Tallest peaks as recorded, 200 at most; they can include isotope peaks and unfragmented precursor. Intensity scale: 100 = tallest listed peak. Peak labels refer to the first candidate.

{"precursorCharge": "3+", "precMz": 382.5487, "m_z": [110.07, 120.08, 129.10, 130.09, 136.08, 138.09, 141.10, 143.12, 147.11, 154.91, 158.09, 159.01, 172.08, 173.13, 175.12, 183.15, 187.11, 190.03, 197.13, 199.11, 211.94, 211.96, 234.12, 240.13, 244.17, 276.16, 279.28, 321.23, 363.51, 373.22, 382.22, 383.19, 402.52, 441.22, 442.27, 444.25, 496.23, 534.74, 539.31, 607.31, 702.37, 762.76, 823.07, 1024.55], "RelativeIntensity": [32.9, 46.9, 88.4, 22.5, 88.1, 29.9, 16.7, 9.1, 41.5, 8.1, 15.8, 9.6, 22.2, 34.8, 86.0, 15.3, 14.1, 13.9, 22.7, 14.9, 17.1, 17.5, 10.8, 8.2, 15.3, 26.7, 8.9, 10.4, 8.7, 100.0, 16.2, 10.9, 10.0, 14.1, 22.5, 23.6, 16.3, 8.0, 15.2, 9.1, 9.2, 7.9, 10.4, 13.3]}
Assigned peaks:
mz,ion
136.08,Y immonium
158.09,y1-NH3
175.12,y1
187.11,y3++
197.13,int(VP)
199.11,int(PT)
276.16,y2
373.22,y3
442.27,b4
444.25,y4
539.31,b5
607.31,y5
702.37,b6
Possible identities:
1. DKVVPYAPTR (very strong)
Modified residues: none
Calculated monoisotopic mass: 1144.6241 Da
Share of listed intensity explained: 43%
Bonds covered: 6 of 9
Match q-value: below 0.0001
Protein: Putative esterase YitV (yitV, P70948)
Protein positions: 201-210
Residues the ladder does not order: D1-V4

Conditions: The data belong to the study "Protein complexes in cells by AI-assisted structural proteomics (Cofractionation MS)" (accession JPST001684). The analysed material came from Bacillus subtilis subsp. subtilis str. 168. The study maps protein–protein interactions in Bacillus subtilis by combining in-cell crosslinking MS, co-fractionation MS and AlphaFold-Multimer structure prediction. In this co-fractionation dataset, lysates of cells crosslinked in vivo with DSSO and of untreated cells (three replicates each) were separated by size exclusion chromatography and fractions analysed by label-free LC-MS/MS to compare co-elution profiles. Experimental condition: strain: 168. The proteins underwent trypsin digestion. Data acquired on Q Exactive.